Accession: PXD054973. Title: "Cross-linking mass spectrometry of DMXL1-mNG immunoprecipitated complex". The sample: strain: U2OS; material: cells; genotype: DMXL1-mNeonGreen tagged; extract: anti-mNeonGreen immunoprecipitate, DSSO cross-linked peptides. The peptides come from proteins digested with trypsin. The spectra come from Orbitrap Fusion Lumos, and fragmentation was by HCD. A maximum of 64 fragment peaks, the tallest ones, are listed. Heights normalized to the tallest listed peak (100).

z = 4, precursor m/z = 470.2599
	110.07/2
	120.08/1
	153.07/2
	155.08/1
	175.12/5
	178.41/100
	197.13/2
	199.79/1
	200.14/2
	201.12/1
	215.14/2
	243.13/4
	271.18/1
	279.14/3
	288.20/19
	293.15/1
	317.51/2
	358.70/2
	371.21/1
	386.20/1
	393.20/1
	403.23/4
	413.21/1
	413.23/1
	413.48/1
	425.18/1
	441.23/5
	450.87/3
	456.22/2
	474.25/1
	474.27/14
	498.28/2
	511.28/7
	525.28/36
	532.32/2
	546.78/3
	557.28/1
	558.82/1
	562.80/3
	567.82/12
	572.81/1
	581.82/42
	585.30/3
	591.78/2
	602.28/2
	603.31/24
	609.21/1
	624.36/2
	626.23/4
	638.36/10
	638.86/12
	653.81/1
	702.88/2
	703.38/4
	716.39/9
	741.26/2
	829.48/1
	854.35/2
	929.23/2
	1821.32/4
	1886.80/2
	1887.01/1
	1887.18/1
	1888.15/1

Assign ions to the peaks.
b11 2+ 581.82, b10 2+ 525.28, y5 603.31, y2 288.20, y4 474.27, b12 2+ isotope 638.86, b12 2+ 638.36, y6 716.39, b8 2+ 441.23, y1 175.12, y3 403.23, int(LE) 243.13, y5-H2O 585.30, y6 2+ 358.70, int(LE-CO) 215.14, b13 2+ 702.88, b11-H2O 2+ 572.81, y3-NH3 386.20, y5-H2O 2+ 293.15, y7 829.48, y2-NH3 271.18

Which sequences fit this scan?
ERPRPASSPALLEADLR
Match probability: 99%

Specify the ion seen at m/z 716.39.
m/z 716.39, ion y6, the last 6 residues (LEADLR), charge 1+.

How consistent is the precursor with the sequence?
Calculated m/z: 470.2603; error: -0.8 ppm.

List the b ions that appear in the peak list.
b8, b10, b11, b12 and b13.